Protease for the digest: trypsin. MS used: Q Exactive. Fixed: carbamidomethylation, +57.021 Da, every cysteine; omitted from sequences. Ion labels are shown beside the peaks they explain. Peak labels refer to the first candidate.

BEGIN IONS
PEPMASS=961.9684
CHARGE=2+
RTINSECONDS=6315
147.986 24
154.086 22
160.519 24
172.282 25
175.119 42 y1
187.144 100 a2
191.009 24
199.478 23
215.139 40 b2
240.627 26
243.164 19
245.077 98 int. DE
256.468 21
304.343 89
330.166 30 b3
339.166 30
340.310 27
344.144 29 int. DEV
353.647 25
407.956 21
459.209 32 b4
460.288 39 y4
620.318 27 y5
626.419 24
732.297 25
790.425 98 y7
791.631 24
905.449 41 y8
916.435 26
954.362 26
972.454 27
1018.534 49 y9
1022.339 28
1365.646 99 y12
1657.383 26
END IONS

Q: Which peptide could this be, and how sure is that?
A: TLDEVTDMLDGLCSVVR [very high, 99%]

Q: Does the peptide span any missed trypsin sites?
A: The peptide contains none.

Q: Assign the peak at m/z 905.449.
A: m/z 905.449 is due to y8, that is, the last 8 residues (DGLCSVVR), charge 1+.

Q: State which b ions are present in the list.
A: b2, b3 and b4.